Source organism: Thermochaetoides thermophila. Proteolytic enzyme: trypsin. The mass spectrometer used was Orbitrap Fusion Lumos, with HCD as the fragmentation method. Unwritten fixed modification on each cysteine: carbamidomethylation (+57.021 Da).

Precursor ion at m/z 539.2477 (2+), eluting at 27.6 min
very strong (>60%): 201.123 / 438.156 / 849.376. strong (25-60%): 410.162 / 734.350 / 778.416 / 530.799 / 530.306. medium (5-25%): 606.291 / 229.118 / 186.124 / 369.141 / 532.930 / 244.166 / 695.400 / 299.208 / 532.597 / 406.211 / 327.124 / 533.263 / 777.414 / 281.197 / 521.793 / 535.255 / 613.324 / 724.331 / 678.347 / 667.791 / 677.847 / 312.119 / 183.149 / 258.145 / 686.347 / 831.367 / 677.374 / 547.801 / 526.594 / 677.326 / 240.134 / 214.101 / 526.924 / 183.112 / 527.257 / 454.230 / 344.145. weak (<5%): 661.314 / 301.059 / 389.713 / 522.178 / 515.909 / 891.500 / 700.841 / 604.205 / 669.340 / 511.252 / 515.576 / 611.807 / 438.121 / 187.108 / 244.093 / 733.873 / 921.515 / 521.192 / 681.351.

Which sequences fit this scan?
* DLDGAAECVK [confident]

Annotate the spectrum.
406.211 y3
535.255 y4
606.291 y5
677.326 y6
734.350 y7
849.376 y8
229.118 b2
344.145 b3
831.367 y8-H2O
201.123 a2
244.093 int(DGA)

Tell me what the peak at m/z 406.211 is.
That's y3 at m/z 406.211, in other words the last 3 residues (CVK), charge 1+.